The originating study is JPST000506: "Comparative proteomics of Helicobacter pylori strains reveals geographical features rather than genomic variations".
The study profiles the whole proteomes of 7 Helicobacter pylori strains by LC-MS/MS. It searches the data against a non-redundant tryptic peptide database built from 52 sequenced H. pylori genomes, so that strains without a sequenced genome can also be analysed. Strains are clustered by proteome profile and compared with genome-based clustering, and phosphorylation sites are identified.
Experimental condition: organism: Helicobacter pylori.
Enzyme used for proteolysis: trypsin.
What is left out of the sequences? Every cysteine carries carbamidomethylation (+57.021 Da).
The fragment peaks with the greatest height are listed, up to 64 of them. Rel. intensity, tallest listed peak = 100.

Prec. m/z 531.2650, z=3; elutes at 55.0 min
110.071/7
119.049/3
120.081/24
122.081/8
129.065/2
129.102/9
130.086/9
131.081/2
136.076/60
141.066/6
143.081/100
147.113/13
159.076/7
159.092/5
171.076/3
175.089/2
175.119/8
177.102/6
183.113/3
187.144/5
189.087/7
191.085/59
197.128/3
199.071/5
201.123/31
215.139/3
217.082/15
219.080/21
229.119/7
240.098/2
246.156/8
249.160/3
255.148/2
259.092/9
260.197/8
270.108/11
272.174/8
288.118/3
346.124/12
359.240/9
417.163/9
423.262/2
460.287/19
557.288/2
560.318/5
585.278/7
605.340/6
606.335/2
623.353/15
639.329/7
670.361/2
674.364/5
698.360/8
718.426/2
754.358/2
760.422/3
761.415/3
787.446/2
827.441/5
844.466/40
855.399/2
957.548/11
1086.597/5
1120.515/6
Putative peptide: SMASEEIGLNHYLK (99%)
Modifications: none; Theoretical neutral mass: 1590.7712 Da; Precursor error: +1.2 ppm; Share of listed intensity explained: 44%; Cleavages seen: 10 of 13; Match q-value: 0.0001; Precursor neutral mass: 1590.773 Da; Order not fixed by the main ion series: S1-M2, A3-E5
Labelled peaks:
110.071/7 H immonium
119.049/3 ?
120.081/24 ?
122.081/8 ?
129.065/2 ?
129.102/9 y1-H2O
130.086/9 y1-NH3
131.081/2 ?
136.076/60 Y immonium
141.066/6 ?
143.081/100 ?
147.113/13 y1
159.076/7 ?
159.092/5 ?
171.076/3 ?
175.089/2 ?
175.119/8 ?
177.102/6 ?
183.113/3 ?
187.144/5 ?
189.087/7 ?
191.085/59 a2
197.128/3 ?
199.071/5 ?
201.123/31 ?
215.139/3 ?
217.082/15 ?
219.080/21 b2
229.119/7 ?
240.098/2 ?
246.156/8 ?
249.160/3 ?
255.148/2 ?
259.092/9 ?
260.197/8 y2
270.108/11 int(ASE-H2O)
272.174/8 ?
288.118/3 int(ASE)
346.124/12 int(SEE)
359.240/9 ?
417.163/9 int(ASEE)
423.262/2 y3
460.287/19 ?
557.288/2 ?
560.318/5 y4
585.278/7 ?
605.340/6 ?
606.335/2 ?
623.353/15 ?
639.329/7 ?
670.361/2 ?
674.364/5 y5
698.360/8 ?
718.426/2 ?
754.358/2 ?
760.422/3 ?
761.415/3 ?
787.446/2 y6
827.441/5 y7-NH3
844.466/40 y7
855.399/2 ?
957.548/11 y8
1086.597/5 y9
1120.515/6 ?